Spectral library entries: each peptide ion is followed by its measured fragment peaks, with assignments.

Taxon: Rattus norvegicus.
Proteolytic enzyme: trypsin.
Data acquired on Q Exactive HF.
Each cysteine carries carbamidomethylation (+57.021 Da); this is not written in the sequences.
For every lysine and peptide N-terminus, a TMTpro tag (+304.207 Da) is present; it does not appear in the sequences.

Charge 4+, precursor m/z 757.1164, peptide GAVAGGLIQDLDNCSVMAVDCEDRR
BEGIN PEAKS
136.076 / 2
175.119 / 10 "y1"
186.087 / 2 "internal AGG"
242.150 / 3 "internal IQ"
244.093 / 4 "internal QD"
331.220 / 14 "y2"
357.177 / 4 "internal IQD"
362.236 / 2 "b1"
433.273 / 14 "b2"
504.347 / 3 "a3"
532.341 / 23 "b3"
577.326 / 5
603.378 / 20 "b4"
660.400 / 21 "b5"
661.327 / 4
676.395 / 8
689.427 / 2 "a6"
716.419 / 4
717.312 / 3 "y5-H2O"
717.422 / 100 "b6"
718.295 / 3 "y5-NH3"
735.320 / 14 "y5"
776.354 / 3
791.422 / 6
802.510 / 12 "a7"
830.505 / 57 "b7"
833.320 / 6 "y6-NH3"
874.459 / 10
892.469 / 8
923.422 / 7
932.388 / 5 "y7-NH3"
943.590 / 7 "b8"
945.496 / 11
963.506 / 5
1003.425 / 7 "y8-NH3"
1020.452 / 3 "y8"
1032.930 / 6 "y17-H2O^2"
1034.543 / 7
1079.512 / 5
1134.466 / 8 "y9-NH3"
1136.534 / 14
1151.492 / 5 "y9"
1233.535 / 2 "y10-NH3"
1235.603 / 4
1250.562 / 3 "y10"
1320.567 / 3 "y11-NH3"
1337.593 / 7 "y11"
1497.623 / 8 "y12"
1594.641 / 7 "y13-NH3"
1611.666 / 53 "y13"
1709.669 / 6 "y14-NH3"
1726.693 / 27 "y14"
1821.753 / 4 "y15-H2O"
1839.777 / 49 "y15"
1936.781 / 8 "y16-H2O"
1954.805 / 56 "y16"
2047.822 / 10
2064.852 / 7 "y17-H2O"
2065.839 / 54 "y17-NH3"
2082.863 / 50 "y17"
2160.909 / 6
2177.927 / 3 "y18-H2O"
2195.948 / 26 "y18"
2423.074 / 3 "y21"
END PEAKS
Confidence: 99%

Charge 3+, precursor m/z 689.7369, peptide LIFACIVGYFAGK
BEGIN PEAKS
110.071 / 15
116.071 / 6
120.081 / 52 "imm. F"
136.076 / 60 "imm. Y"
183.149 / 13
185.092 / 7
196.060 / 8
211.144 / 6
213.087 / 15
230.170 / 8
233.180 / 8
283.144 / 6
288.134 / 7
305.214 / 14 "tag ion"
317.098 / 7
326.171 / 12
342.129 / 13
348.256 / 12
388.288 / 6
404.283 / 8
418.298 / 25 "b1"
430.182 / 9
451.320 / 41 "y1"
508.341 / 73 "y2"
517.367 / 8
531.382 / 55 "b2"
543.266 / 6
564.404 / 7
579.378 / 51 "y3"
596.336 / 6
605.394 / 11
623.368 / 11
624.331 / 48
639.343 / 6
644.466 / 42
675.399 / 24
678.451 / 39 "b3"
702.447 / 10
710.419 / 7
726.447 / 33 "y4"
737.414 / 14
738.417 / 33
749.488 / 69 "b4"
766.514 / 9
808.446 / 9
809.456 / 17
818.509 / 73
838.463 / 10
881.523 / 11 "a5"
889.511 / 8 "y5"
909.518 / 100 "b5"
923.479 / 6
924.481 / 15
931.594 / 19
946.532 / 22 "y6"
966.522 / 18
985.589 / 19
1022.602 / 36 "b6"
1052.540 / 10
1121.671 / 12 "b7"
1178.693 / 17 "b8"
1598.884 / 6 "b12-H2O"
1726.941 / 9
1840.025 / 11
END PEAKS
Confidence: 99%

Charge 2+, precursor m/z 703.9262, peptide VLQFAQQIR
BEGIN PEAKS
110.071 / 16
115.087 / 1
116.071 / 1
120.081 / 12 "imm. F"
136.076 / 3
158.092 / 3 "y1-NH3"
159.092 / 1
175.119 / 11 "y1"
200.103 / 1
213.087 / 1
230.170 / 5
232.177 / 2
233.180 / 3
239.114 / 2
242.150 / 2
243.134 / 1
244.093 / 2
245.077 / 2
271.176 / 2 "y2-NH3"
288.203 / 1 "y2"
305.215 / 8 "tag ion"
323.226 / 12
333.188 / 1
348.257 / 2
376.253 / 1
376.288 / 5 "a1"
388.288 / 2
396.750 / 2
404.283 / 11 "b1"
418.299 / 3
440.283 / 3
451.320 / 6
462.230 / 2
489.336 / 4
517.367 / 5 "b2"
544.320 / 1 "y4"
560.373 / 2
615.356 / 3 "y5"
624.335 / 2
645.426 / 9 "b3"
689.416 / 4
737.516 / 2
762.427 / 5 "y6"
792.495 / 6 "b4"
818.458 / 9
821.409 / 2
863.532 / 6 "b5"
890.485 / 6 "y7"
917.528 / 2
949.596 / 6
991.591 / 4 "b6"
1003.570 / 16 "y8"
1046.570 / 3
1102.639 / 4
1119.651 / 2 "b7"
1174.673 / 4
1177.682 / 5
1193.719 / 3
1228.684 / 7
1232.697 / 12
1245.707 / 88
1249.720 / 100
1276.712 / 14
1406.845 / 74 "p"
END PEAKS
Confidence: 99%

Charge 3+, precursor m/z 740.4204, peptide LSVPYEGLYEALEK
BEGIN PEAKS
120.081 / 9
136.076 / 35 "imm. Y"
157.133 / 3
159.092 / 3
187.071 / 3 "internal EG"
230.170 / 6
233.128 / 6 "internal PY-CO"
233.180 / 4
261.123 / 6 "internal PY"
265.118 / 5 "internal YE-CO"
293.113 / 17 "internal YE"
305.214 / 7 "tag ion"
348.257 / 4
364.150 / 6 "internal YEA"
388.288 / 4
390.166 / 12 "internal PYE"
418.298 / 10 "b1"
447.187 / 18 "internal PYEG"
451.320 / 49 "y1"
487.320 / 4 "b2-H2O"
505.330 / 17 "b2"
532.276 / 3
550.388 / 4
560.271 / 3 "internal PYEGL"
562.352 / 9 "y2-H2O"
576.404 / 8 "a3"
580.362 / 51 "y2"
586.389 / 21 "b3-H2O"
593.302 / 6
604.399 / 95 "b3"
649.457 / 3
693.447 / 33 "y3"
701.451 / 12 "b4"
720.494 / 3
764.483 / 28 "y4"
779.380 / 7
836.520 / 4 "a5"
864.515 / 22 "b5"
866.414 / 3
875.516 / 5 "y5-H2O"
893.526 / 14 "y5"
993.558 / 22 "b6"
1022.024 / 3
1022.583 / 3 "a7"
1039.680 / 3
1050.579 / 100 "b7"
1056.589 / 8 "y6"
1135.669 / 6 "a8"
1163.663 / 35 "b8"
1181.522 / 4
1203.503 / 6
1253.561 / 4
1274.541 / 5
1326.725 / 3 "b9"
1387.624 / 6
1479.850 / 5
1500.709 / 5
1571.745 / 9
1670.813 / 4
1898.918 / 4
1904.940 / 3
2059.055 / 25
2063.069 / 29
2220.194 / 36
END PEAKS
Confidence: 99%

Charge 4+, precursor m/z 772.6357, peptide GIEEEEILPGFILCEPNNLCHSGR
BEGIN PEAKS
110.071 / 5 "imm. H"
120.081 / 13 "imm. F"
136.076 / 3
155.081 / 19 "internal PG"
175.119 / 3 "y1"
185.092 / 3
230.170 / 3
232.140 / 3 "y2"
233.165 / 3
241.082 / 8 "internal EE-H2O"
259.092 / 14 "internal EE"
274.122 / 3 "internal LC"
274.155 / 4
302.150 / 36 "internal PGF"
305.214 / 3 "tag ion"
311.171 / 3
319.172 / 6 "y3"
323.225 / 4
362.236 / 3 "b1"
370.124 / 3
387.239 / 20
415.234 / 18 "internal LPGF"
418.298 / 4
451.320 / 18
456.231 / 8 "y4"
475.320 / 16 "b2"
500.323 / 7
522.357 / 3
528.318 / 9 "internal PGFIL"
564.404 / 8
604.363 / 30 "b3"
616.261 / 13 "y5"
688.349 / 3 "internal PGFILC"
728.824 / 5 "y12^2"
729.337 / 4
733.405 / 43 "b4"
764.375 / 9
809.469 / 3
817.391 / 7
834.453 / 4 "a5"
843.388 / 4 "y7"
862.446 / 49 "b5"
896.501 / 3
957.432 / 5 "y8"
963.495 / 8 "a6"
991.490 / 100 "b6"
1037.459 / 8 "y9-NH3"
1054.484 / 76 "y9"
1076.581 / 3 "a7"
1104.575 / 22 "b7"
1165.511 / 6 "y10-H2O"
1183.527 / 20 "y10"
1217.659 / 7 "b8"
1282.713 / 3
1326.533 / 8 "y11-NH3"
1343.557 / 41 "y11"
1439.618 / 6 "y12-NH3"
1456.641 / 25 "y12"
1569.724 / 9 "y13"
1716.788 / 4 "y14"
1773.812 / 6 "y15"
1853.848 / 8 "y16-NH3"
1870.867 / 44 "y16"
2447.377 / 3
END PEAKS
Confidence: 99%